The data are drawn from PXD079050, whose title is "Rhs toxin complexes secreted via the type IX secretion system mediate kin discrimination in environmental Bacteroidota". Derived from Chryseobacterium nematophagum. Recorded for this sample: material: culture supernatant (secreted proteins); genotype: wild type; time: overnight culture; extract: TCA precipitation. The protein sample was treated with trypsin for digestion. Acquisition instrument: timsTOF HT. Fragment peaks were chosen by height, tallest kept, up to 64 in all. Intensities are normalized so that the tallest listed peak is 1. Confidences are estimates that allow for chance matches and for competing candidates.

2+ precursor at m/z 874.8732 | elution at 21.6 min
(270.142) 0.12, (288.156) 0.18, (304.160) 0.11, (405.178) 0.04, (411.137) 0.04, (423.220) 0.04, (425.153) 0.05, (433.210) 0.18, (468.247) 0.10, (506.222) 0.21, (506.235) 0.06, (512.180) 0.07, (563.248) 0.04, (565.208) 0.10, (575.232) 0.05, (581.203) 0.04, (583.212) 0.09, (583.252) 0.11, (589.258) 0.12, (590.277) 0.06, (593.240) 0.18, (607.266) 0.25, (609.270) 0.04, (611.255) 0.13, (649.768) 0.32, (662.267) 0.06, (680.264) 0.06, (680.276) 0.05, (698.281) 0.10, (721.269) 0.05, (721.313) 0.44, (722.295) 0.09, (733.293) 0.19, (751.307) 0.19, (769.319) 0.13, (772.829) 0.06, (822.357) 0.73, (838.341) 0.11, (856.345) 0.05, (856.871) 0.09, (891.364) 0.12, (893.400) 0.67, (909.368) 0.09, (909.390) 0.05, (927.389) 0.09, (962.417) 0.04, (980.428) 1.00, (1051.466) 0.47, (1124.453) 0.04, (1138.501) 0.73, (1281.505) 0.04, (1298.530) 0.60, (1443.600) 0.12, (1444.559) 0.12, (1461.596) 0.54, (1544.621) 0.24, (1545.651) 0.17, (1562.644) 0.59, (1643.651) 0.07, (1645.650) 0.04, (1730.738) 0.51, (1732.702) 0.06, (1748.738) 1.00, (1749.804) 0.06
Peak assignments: b3-H2O = 270.142; b3 = 288.156; y2 = 304.160; internal-TYC(cam) = 425.153; b4-H2O = 433.210; y4 = 506.222; internal-TYC(cam)S = 512.180; a5 = 583.252; y5-H2O = 589.258; b5-H2O = 593.240; y5 = 607.266; b5 = 611.255; y12^2 = 649.768; b6-H2O = 680.276; b6 = 698.281; y6 = 721.313; y13-H2O^2 = 722.295; b7-H2O = 751.307; b7 = 769.319; y14-H2O^2 = 772.829; y7 = 822.357; b8-H2O = 838.341; b8 = 856.345; y8 = 893.400; b9-H2O = 909.368; b9 = 927.389; y9-H2O = 962.417; y9 = 980.428; y10 = 1051.466; b11-H2O = 1124.453; y11 = 1138.501; y12-NH3 = 1281.505; y12 = 1298.530; y13-H2O = 1443.600; y13-NH3 = 1444.559; y13 = 1461.596; y14-H2O = 1544.621; y14 = 1562.644; precursor = 1748.738
Proposed sequence: SVTYC(cam)SASATNTSDER
Reliability: very strong
Runners-up: none found
PTMs: carbamidomethylation on C5; Monoisotopic mass: 1747.7319 Da; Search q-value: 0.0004; Protein match: T9SS C-terminal target domain-containing protein (D1632_11050, A0A3M7LD22); Protein positions: 747-762; Species: Chryseobacterium nematophagum; Peptide ends: one end was not made by the enzyme